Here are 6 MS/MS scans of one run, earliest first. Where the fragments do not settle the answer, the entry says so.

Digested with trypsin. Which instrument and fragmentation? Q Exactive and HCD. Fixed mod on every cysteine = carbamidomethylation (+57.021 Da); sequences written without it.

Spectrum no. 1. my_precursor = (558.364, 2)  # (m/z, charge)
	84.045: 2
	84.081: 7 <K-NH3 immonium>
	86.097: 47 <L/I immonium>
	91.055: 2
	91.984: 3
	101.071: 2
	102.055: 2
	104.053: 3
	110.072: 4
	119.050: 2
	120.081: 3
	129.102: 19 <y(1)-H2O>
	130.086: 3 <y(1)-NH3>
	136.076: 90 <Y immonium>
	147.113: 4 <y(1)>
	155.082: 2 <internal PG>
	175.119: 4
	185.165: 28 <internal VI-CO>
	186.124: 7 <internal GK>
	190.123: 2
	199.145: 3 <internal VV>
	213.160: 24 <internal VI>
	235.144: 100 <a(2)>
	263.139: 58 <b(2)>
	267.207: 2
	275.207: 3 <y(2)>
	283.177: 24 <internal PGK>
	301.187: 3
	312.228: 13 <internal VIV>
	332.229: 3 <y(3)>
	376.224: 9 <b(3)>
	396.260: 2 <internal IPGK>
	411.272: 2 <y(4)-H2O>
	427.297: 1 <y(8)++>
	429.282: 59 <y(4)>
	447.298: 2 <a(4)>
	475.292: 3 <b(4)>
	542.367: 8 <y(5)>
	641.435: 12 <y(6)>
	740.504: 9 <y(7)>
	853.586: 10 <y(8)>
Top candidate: YVIVVIPGKK (very strong, 99%)
Monoisotopic mass: 1114.7114 Da
Bonds covered: 8 of 9
Neutral mass: 1114.713 Da

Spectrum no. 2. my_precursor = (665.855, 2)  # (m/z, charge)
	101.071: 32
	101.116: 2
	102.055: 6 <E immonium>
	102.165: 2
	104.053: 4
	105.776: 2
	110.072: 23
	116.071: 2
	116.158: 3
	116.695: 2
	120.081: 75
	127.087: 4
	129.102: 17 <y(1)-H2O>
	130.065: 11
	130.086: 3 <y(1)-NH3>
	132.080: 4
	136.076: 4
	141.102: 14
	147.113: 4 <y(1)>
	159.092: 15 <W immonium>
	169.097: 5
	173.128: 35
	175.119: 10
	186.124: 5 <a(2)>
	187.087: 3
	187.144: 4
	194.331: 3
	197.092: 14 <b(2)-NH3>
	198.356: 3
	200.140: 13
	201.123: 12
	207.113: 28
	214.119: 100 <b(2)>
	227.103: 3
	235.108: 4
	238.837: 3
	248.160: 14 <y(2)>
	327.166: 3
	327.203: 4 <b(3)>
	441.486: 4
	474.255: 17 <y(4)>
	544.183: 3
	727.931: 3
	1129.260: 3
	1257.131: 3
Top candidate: VNIWTGSVPETK (moderate, 75%)
Neutral mass: 1329.695 Da

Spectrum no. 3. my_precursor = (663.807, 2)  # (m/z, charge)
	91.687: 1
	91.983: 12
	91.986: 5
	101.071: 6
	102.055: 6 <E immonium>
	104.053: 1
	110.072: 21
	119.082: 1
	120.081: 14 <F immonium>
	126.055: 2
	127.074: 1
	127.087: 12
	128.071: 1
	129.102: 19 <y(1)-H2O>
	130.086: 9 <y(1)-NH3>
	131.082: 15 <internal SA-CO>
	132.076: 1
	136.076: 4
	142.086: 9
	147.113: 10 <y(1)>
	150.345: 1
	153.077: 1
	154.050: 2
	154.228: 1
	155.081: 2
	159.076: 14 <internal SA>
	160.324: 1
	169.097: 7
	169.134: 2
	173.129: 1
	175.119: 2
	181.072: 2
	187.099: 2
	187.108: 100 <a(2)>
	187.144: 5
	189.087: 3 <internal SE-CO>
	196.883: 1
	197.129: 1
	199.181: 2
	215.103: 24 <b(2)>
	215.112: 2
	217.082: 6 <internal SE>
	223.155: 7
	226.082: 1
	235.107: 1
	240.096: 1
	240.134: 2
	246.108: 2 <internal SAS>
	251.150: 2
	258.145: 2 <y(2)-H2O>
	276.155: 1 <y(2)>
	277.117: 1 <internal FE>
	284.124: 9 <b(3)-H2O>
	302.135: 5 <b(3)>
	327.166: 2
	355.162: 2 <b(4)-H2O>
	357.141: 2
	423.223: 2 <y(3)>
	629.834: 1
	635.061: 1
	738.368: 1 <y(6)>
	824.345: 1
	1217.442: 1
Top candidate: DVSASEISDFEK (moderate, 80%)
Neutral mass: 1325.599 Da

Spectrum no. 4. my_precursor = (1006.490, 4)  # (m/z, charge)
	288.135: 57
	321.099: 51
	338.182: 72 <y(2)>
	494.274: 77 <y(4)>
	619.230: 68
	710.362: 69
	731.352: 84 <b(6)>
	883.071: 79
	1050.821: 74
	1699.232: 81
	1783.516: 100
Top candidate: RVNEMTWAQVASGVTDLTGEVHNLISDQDFQSGVYR (weak, 60%)
Neutral mass: 4021.931 Da

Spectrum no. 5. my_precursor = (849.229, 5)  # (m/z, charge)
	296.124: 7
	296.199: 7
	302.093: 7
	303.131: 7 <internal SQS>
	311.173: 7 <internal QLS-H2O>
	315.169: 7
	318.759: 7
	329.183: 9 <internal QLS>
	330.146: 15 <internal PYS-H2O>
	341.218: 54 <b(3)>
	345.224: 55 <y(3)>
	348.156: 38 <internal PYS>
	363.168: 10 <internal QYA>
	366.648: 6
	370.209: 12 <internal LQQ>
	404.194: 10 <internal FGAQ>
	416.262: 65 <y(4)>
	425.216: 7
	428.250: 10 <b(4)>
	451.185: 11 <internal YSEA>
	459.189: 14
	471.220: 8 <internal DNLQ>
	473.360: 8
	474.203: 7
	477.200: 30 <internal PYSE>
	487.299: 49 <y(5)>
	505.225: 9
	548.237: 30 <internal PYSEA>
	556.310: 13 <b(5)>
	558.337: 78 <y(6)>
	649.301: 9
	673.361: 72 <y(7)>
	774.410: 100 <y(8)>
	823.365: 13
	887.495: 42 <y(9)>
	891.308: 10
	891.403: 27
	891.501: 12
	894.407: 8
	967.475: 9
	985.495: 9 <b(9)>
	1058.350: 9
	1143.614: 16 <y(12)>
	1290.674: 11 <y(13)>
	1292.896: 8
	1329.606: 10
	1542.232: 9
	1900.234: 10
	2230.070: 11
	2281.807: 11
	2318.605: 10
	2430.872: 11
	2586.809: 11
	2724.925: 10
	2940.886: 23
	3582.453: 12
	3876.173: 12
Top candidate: VQLSQSLDNLQQYAQTTSQSLAPYSEAFGAQLTDAAAAVR (strong, 90%)
Monoisotopic mass: 4241.0877 Da
Bonds covered: 13 of 39
Neutral mass: 4241.109 Da

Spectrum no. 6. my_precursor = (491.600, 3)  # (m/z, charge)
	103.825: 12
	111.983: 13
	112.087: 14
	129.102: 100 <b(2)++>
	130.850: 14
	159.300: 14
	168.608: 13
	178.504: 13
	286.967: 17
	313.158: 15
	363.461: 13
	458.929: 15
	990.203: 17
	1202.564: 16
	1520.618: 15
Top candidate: KKNDELNAWLNK (weak, 50%)
Neutral mass: 1471.778 Da